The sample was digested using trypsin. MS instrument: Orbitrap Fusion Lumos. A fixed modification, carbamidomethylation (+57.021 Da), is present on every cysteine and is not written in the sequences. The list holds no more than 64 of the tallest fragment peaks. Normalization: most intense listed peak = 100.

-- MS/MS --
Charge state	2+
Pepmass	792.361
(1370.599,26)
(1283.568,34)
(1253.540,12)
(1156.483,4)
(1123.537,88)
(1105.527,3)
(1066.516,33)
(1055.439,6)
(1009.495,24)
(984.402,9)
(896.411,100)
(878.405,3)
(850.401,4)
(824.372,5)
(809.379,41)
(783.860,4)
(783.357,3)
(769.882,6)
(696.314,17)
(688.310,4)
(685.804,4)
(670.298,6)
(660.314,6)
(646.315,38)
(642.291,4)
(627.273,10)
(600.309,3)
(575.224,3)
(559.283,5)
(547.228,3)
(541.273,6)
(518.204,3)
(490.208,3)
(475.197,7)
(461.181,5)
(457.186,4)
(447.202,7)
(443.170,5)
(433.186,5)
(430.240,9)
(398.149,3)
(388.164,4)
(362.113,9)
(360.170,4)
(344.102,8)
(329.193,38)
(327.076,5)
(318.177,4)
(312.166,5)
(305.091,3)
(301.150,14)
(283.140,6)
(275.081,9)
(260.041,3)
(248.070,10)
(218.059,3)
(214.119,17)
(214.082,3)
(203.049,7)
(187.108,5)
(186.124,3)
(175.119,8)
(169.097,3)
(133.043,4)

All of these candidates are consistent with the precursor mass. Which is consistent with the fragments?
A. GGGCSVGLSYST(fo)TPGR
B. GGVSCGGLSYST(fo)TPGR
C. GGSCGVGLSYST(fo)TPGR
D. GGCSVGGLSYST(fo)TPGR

B.

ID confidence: 0.85
Peak annotations:
ion	m/z
y1	175.12
y3	329.19
y4	430.24
y5	559.28
y6	646.32
y7	809.38
y8	896.41
y9	1009.50
y10	1066.52
y11	1123.54
y12	1283.57
y12^2	642.29
y13	1370.60
y13^2	685.80
b3	214.12
b4	301.15
b5	461.18
b6	518.20
b7	575.22
b8	688.31
y3-NH3	312.17
y5-H2O	541.27
y8-H2O	878.41
y11-H2O	1105.53
b4-H2O	283.14
b5-H2O	443.17
b8-H2O	670.30
a3	186.12
a5	433.19
a6	490.21
a7	547.23
a8	660.31
precursor-H2O^2	783.36
int VS-H2O	169.10
int VS	187.11
int CG	218.06
int SC	248.07
int CGG	275.08
int SCG	305.09
int SCGG	362.11
int CGGL	388.16
imm. C(cam)	133.04
precursor-H2O^2 13C	783.86